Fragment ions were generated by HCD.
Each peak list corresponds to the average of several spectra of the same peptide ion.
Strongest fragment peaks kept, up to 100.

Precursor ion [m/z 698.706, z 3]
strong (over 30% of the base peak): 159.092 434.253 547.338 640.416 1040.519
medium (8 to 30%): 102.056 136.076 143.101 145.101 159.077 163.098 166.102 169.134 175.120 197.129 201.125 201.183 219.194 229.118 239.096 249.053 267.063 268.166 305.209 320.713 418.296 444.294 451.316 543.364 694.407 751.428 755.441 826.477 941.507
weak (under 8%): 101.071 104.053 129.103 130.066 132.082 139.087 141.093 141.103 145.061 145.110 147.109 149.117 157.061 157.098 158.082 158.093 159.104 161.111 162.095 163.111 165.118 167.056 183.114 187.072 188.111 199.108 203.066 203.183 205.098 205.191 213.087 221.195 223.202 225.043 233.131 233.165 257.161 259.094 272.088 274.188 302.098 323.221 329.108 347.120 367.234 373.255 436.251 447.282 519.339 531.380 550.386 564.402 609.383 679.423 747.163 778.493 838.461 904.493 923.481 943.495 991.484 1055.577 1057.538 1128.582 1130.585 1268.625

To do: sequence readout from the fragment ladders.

At charge 3+, a precursor m/z of 698.706 gives a neutral mass of 2093.096 Da.

y ladder, starting at 19.018 for water plus a proton, read from the C-terminus:
y1 175.120: +156.102 = R
y2 274.188: +99.068 = V
y3 373.255: +99.067 = V
y4 444.294: +71.039 = A
y5 543.364: +99.070 = V
y6 640.416: +97.052 = P
y7 755.441: +115.025 = D
y8 826.477: +71.036 = A
y9 941.507: +115.030 = D
The gap from the last y ion to the whole peptide (MH+) is 1152.60, which corresponds to a gap (residues unknown)

b series (read from the N-terminus; start 1.007, a proton):
b1 434.253: +433.246 = E with the terminal +304.21
b2 547.338: +113.085 = L/I
b3 694.407: +147.069 = F
b4 751.428: +57.021 = G
b5 838.461: +87.033 = S
b7 1040.519: +202.058 = a gap that fits A + M, or C + V, or D + S (order open)
b9 1268.625: +228.106 = a gap that fits D + L/I, or E + V, or M + P (order open)

Given the precursor mass, the b ion at 1040.519 and the y ion at 941.507 break bonds that are 113.08 apart: L/I

Sequence with mass gaps: (+304.21)-ELFGS<202.058>LDADPVAVVR. Leu and Ile weigh the same, so both are written L.

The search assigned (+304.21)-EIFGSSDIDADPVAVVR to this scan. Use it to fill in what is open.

SD accounts for the 202.058 gap (calc. 202.059).
Calculated mass 2093.095 Da; observed 2093.096 Da.

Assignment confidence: 0.99
Peak annotations:
m/z 175.120: y1
m/z 274.188: y2
m/z 373.255: y3
m/z 444.294: y4
m/z 543.364: y5
m/z 640.416: y6
m/z 320.713: y6^2+
m/z 755.441: y7
m/z 826.477: y8
m/z 941.507: y9
m/z 434.253: b1
m/z 547.338: b2
m/z 694.407: b3
m/z 751.428: b4
m/z 838.461: b5
m/z 1040.519: b7
m/z 1268.625: b9
m/z 158.093: y1-17
m/z 257.161: y2-17
m/z 519.339: a2
m/z 145.061: internal GS
m/z 159.077: internal DA-28
m/z 169.134: internal PV-28
m/z 187.072: internal DA
m/z 197.129: internal PV
m/z 201.125: internal DI-28
m/z 203.066: internal SD
m/z 205.098: internal FG
m/z 213.087: internal DP
m/z 229.118: internal DI
m/z 268.166: internal PVA
m/z 302.098: internal DAD
m/z 347.120: internal GSSD
m/z 367.234: internal PVAV
m/z 102.056: imm(E)
m/z 305.209: intact tag